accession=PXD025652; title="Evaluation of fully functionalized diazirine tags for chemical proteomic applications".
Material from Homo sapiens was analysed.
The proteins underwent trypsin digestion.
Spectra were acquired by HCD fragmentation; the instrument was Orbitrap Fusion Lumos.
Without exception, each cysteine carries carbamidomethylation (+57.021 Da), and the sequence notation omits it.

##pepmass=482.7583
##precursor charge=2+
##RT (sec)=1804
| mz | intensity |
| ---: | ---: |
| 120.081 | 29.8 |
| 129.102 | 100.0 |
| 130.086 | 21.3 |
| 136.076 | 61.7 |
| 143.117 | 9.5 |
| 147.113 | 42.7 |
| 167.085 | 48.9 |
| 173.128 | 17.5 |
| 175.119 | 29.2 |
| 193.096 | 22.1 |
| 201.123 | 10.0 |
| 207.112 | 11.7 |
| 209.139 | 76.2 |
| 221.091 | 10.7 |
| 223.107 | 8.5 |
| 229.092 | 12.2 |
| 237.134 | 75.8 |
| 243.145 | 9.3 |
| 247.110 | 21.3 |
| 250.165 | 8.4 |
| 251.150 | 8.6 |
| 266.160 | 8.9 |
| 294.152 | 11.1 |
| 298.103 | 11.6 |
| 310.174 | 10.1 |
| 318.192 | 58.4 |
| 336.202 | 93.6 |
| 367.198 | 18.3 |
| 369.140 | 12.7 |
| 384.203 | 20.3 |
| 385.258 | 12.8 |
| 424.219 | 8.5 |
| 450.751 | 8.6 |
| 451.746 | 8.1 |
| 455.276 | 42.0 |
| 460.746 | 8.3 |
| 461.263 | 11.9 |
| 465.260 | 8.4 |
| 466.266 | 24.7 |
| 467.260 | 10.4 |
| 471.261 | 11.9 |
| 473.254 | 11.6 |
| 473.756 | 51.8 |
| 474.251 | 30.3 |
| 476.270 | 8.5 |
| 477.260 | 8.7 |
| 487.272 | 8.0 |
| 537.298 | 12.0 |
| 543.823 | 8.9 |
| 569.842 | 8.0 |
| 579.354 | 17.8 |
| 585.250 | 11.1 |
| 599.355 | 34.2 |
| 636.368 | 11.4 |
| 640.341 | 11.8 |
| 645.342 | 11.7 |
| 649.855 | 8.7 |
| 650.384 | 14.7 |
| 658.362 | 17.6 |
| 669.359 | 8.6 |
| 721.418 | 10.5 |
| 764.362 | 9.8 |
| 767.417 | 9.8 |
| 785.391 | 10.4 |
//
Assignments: 147.113: y1; 310.174: y2; 367.198: y3; 466.266: y4; 579.354: y5; 650.384: y6; 721.418: y7; 129.102: y1-H2O; 130.086: y1-NH3; 298.103: b3-NH3; 369.140: b4-NH3; 473.756: precursor-H2O++; 474.251: precursor-NH3++; 136.076: imm. Y
Candidate sequences: {"QDAAIVGYK": "confident"}
Chemical formula: C43H69N11O14
Theoretical neutral mass: 963.5025 Da
Precursor error: -0.5 ppm
Matched intensity: 31%
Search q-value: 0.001